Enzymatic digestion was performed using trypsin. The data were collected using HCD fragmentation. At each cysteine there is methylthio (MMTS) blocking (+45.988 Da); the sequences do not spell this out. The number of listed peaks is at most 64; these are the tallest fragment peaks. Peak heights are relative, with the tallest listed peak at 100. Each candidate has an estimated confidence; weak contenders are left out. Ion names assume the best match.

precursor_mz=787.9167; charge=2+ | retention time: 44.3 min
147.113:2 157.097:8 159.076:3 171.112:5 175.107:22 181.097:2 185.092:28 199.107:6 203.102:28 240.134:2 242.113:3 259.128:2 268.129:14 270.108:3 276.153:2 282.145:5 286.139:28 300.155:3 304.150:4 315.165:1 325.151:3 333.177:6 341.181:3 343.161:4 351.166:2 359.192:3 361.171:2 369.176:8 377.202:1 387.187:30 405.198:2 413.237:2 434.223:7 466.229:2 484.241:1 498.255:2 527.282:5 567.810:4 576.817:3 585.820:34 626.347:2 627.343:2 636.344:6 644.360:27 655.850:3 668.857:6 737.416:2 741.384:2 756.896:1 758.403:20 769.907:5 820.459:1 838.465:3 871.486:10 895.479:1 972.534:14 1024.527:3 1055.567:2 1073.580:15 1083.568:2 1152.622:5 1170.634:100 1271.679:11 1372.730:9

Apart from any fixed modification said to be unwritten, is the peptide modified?
None.

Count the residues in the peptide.
Number of residues: 15.

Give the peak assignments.
m/z 147.11: y1
m/z 276.15: y2
m/z 333.18: y3
m/z 434.22: y4
m/z 644.36: y6
m/z 758.40: y7
m/z 871.49: y8
m/z 972.53: y9
m/z 1073.58: y10
m/z 1170.63: y11
m/z 585.82: y11²⁺
m/z 1271.68: y12
m/z 636.34: y12²⁺
m/z 1372.73: y13
m/z 203.10: b2
m/z 304.15: b3
m/z 405.20: b4
m/z 259.13: y2-NH3
m/z 315.17: y3-H2O
m/z 626.35: y6-H2O
m/z 1055.57: y10-H2O
m/z 1152.62: y11-H2O
m/z 576.82: y11-H2O²⁺
m/z 185.09: b2-H2O
m/z 286.14: b3-H2O
m/z 387.19: b4-H2O
m/z 484.24: b5-H2O
m/z 175.11: a2
m/z 377.20: a4
m/z 159.08: TG internal
m/z 171.11: TP-CO internal
m/z 181.10: TP-H2O internal
m/z 199.11: TP internal
m/z 282.15: TTP-H2O internal
m/z 300.16: TTP internal
m/z 413.24: PTTI internal
m/z 498.26: PLTGE internal
m/z 527.28: PTTIN internal

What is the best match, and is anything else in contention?
TTTTPTTINPLTGEK [0.99]

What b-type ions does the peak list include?
b2, b3 and b4.

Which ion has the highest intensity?
m/z 1170.634, ion y11, the last 11 residues (PTTINPLTGEK), charge 1+.

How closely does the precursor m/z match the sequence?
Error in ppm: -0.7 (calculated m/z 787.9172).

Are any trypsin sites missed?
It has none.